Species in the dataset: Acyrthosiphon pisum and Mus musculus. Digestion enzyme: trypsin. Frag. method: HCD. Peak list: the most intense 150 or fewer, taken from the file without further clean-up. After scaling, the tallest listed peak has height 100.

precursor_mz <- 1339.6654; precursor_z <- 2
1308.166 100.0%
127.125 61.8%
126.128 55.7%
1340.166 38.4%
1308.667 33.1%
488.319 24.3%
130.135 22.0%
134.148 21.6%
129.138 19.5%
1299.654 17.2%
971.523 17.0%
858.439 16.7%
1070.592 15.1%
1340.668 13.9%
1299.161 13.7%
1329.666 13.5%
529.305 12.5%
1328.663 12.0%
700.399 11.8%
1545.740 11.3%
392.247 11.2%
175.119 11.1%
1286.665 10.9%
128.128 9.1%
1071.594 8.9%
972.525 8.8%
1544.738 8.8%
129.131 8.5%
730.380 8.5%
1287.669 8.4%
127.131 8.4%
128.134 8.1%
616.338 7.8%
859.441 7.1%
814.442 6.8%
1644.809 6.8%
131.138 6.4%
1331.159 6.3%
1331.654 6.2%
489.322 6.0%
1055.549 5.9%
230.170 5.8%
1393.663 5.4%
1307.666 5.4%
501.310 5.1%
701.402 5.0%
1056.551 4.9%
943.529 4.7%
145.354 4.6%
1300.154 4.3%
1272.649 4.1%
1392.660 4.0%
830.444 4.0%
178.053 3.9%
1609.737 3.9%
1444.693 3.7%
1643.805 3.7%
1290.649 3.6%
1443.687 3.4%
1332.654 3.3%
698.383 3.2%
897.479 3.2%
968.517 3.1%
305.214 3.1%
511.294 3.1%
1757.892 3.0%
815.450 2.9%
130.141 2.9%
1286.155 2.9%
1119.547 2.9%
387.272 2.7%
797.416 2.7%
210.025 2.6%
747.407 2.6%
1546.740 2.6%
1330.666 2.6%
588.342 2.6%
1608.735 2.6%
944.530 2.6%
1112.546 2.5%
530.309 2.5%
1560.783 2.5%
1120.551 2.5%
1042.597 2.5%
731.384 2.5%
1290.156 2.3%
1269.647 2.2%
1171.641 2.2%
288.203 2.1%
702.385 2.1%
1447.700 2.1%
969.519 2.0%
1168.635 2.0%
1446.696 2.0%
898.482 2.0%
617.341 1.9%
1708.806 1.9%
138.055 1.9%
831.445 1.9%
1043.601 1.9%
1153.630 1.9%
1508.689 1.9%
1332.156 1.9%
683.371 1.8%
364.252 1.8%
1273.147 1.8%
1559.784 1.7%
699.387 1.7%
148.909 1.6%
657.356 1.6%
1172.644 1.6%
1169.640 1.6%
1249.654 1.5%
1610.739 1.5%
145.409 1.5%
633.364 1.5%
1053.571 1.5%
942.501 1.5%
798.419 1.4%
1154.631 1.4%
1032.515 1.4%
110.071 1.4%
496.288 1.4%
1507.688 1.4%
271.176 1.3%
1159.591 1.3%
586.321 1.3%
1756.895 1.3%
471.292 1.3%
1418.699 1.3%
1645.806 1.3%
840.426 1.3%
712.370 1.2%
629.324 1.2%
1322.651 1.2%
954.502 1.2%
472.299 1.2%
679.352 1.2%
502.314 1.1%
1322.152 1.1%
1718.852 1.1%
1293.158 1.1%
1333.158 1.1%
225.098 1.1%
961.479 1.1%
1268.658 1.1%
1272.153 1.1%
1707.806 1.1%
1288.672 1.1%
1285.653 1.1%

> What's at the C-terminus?
That is arginine (R).

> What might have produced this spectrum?
* (tmtpro)-SHSNQLVTDC(cam)ISAM(ox)NPDTVLR: 0.99

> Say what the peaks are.
imm. H 110.071, reporter ion 126.128, reporter ion 127.125, reporter ion 127.131, reporter ion 128.128, reporter ion 128.134, reporter ion 129.131, reporter ion 129.138, reporter ion 130.135, reporter ion 130.141, reporter ion 131.138, reporter ion 134.148, y1 175.119, int HS 225.098, y2-NH3 271.176, y2 288.203, whole tag 305.214, a1 364.252, y3 387.272, b1 392.247, y4-NH3 471.292, y4 488.319, y4 13C 489.322, a2 501.310, a2 13C 502.314, b2-H2O 511.294, b2 529.305, b2 13C 530.309, y5-NH3 586.321, a3 588.342, b3 616.338, b3 13C 617.341, y6-NH3 683.371, y6 700.399, y6 13C 701.402, a4 702.385, b4-H2O 712.370, b4 730.380, b4 13C 731.384, y7-NH3 797.416, y7-NH3 13C 798.419, y7 814.442, y7 13C 815.450, a5 830.444, a5 13C 831.445, b5-H2O 840.426, b5 858.439, b5 13C 859.441, y8-CH4SO 897.479, y8-CH4SO 13C 898.482, a6 943.529, a6 13C 944.530, b6-NH3 954.502, y8 961.479, y9-CH4SO 968.517, y9-CH4SO 13C 969.519, b6 971.523, b6 13C 972.525, y9 1032.515, a7 1042.597, a7 13C 1043.601, b7-NH3 1053.571, y10-CH4SO 1055.549, y10-CH4SO 13C 1056.551, b7 1070.592, b7 13C 1071.594, y10 1119.547, y10 13C 1120.551, b8-H2O 1153.630, b8-H2O 13C 1154.631, y11-CH4SO 1168.635, y11-CH4SO 13C 1169.640, b8 1171.641, b8 13C 1172.644, b9-H2O 1268.658, b9-NH3 1269.647, b9 1286.665, b9 13C 1287.669, b9 13C2 1288.672, p-CH4SO++ 1307.666, y12-CH4SO 1328.663, y12-CH4SO 13C 1329.666, y12-CH4SO 13C2 1330.666, p-NH3++ 1331.159, p-NH3++ 13C 1331.654, p-NH3++ 13C2 1332.156, p-NH3++ 13C3 1332.654, y12 1392.660, y12 13C 1393.663, a10 1418.699, y13-CH4SO 1443.687, y13-CH4SO 13C 1444.693, b10 1446.696, b10 13C 1447.700, y13 1507.688, y13 13C 1508.689, y14-CH4SO 1544.738, y14-CH4SO 13C 1545.740, y14-CH4SO 13C2 1546.740, b11 1559.784, b11 13C 1560.783, y14 1608.735, y14 13C 1609.737, y14 13C2 1610.739, y15-CH4SO 1643.805, y15-CH4SO 13C 1644.809, y15-CH4SO 13C2 1645.806, y15 1707.806, y15 13C 1708.806, y16-CH4SO 1756.895

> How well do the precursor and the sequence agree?
The calculated m/z equals 1339.6635; accordingly, the error equals +1.4 ppm.

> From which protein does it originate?
3'(2'),5'-bisphosphate nucleotidase 1 (Bpnt1, Q9Z0S1, Mus musculus), residues 197 to 217.